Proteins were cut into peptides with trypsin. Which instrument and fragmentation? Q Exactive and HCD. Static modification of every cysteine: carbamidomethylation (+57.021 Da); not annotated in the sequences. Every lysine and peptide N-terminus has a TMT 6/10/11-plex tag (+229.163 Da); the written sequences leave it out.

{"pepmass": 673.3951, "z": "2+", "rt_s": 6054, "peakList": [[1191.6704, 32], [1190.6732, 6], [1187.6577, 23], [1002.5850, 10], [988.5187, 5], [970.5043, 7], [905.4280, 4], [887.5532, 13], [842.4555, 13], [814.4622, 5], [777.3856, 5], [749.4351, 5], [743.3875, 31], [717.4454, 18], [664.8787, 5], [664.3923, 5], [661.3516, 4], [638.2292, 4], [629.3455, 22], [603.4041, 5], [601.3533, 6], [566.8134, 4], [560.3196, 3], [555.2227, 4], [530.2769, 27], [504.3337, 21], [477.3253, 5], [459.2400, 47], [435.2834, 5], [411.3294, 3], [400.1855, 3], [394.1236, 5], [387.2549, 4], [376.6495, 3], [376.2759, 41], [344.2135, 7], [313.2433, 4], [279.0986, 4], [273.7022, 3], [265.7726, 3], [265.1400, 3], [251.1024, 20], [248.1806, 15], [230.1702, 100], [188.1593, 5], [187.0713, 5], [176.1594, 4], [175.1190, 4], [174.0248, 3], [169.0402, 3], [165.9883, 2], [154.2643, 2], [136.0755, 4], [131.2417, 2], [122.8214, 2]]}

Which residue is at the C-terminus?
K = lysine.

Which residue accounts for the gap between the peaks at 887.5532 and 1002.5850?
That is a gap of 115.0318, so it matches aspartate (D) (residue mass 115.0269).

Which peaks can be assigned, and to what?
187.0713: int(DA)
230.1702: whole tag
344.2135: b1
376.2759: y1
400.1855: int(DAVN)
459.2400: b2
504.3337: y2
530.2769: b3
601.3533: a4
603.4041: y3
629.3455: b4
664.3923: precursor-H2O 2+
664.8787: precursor-NH3 2+
717.4454: y4
743.3875: b5
814.4622: a6
842.4555: b6
887.5532: y6
1002.5850: y7

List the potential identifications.
NDAVNVQK, probability 99%

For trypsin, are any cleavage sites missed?
Zero.

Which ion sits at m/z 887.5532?
What appears at m/z 887.5532 is y6, namely the last 6 residues (AVNVQK), charge 1+.